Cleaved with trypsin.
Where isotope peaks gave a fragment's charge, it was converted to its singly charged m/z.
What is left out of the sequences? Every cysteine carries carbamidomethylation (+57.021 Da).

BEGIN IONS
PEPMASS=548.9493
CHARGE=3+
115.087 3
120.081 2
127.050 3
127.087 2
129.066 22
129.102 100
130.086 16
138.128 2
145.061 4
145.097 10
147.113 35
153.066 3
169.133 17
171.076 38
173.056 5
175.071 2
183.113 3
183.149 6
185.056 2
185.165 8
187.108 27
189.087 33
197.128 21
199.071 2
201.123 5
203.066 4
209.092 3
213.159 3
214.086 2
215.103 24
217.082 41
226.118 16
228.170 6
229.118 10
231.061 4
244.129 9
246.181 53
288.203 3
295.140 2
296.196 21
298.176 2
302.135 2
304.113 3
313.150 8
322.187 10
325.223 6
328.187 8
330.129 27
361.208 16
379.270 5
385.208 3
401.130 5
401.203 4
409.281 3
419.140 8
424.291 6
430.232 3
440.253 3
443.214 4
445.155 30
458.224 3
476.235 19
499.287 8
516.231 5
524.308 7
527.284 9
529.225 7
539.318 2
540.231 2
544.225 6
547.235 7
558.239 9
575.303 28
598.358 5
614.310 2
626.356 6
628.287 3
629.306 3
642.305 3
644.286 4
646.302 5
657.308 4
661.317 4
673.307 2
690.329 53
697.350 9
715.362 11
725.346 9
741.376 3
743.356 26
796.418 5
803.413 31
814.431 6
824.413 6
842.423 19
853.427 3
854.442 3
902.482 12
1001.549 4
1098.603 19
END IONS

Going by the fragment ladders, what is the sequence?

The precursor at m/z 548.9493 with charge 3+ has a neutral mass of 1643.826 Da.

y ions read from the C-terminal end; the starting point is water plus a proton (19.018):
y1 147.113: +128.095 = K
y2 246.181: +99.068 = V
y3 361.208: +115.027 = D
y4 476.235: +115.027 = D
y5 575.303: +99.068 = V
y6 690.329: +115.026 = D
y7 803.413: +113.084 = L/I
y8 902.482: +99.069 = V
y9 1001.549: +99.067 = V
y10 1098.603: +97.054 = P
Subtracting the last y ion from MH+: 546.23 = an open gap

b ladder, read from the N-terminal end, beginning with a proton (1.007):
b2 217.082: +216.075 = possibly D + T, or E + S (order not shown)
b3 304.113: +87.031 = S
b4 419.140: +115.027 = D
b5 547.235: +128.095 = K
b6 644.286: +97.051 = P
b7 743.356: +99.070 = V
b8 842.423: +99.067 = V

The steps fix [216.075 Da]SDKPVVLDVDDVK, where a mass stands for residues that they leave open. Any L could be I.

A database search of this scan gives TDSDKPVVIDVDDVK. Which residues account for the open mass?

216.075 Da is TD, whose residues add up to 216.075.
Calculated mass 1643.825 Da; observed 1643.826 Da.

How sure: 99%
Fragment ions: 129.102: y1-H2O+, 690.329: y6+, 246.181: y2+, 217.082: b2+, 147.113: y1+, 189.087: a2+, 803.413: y7+, 445.155: internal DVDD, 575.303: y5+, 330.129: internal DVD, 187.108: internal DV-CO, 743.356: b7+, 215.103: internal DV, 296.196: internal PVV, 197.128: internal PV, 476.235: y4+, 1098.603: y10+, 842.423: b8+, 169.133: internal PV-CO, 361.208: y3+, 130.086: y1-NH3+, 902.482: y8+, 715.362: a7+, 229.118: internal ID, 244.129: internal DK, 725.346: b7-H2O+, 419.140: b4+, 185.165: internal VI-CO, 328.187: internal VID, 524.308: internal PVVID, 547.235: b5+, 529.225: b5-H2O+, 424.291: internal KPVV, 824.413: b8-H2O+, 814.431: a8+, 325.223: internal KPV, 228.170: y2-H2O+, 201.123: internal ID-CO, 401.130: b4-H2O+, 644.286: b6+, 231.061: internal DD, 443.214: internal IDVD, 1001.549: y9+, 203.066: internal DS, 409.281: internal PVVI, 304.113: b3+, 213.159: internal VI, 440.253: internal DKPV, 458.224: y4-H2O+, 185.056: internal DS-H2O, 673.307: y6-NH3+, 175.071: internal DS-CO, 199.071: b2-H2O+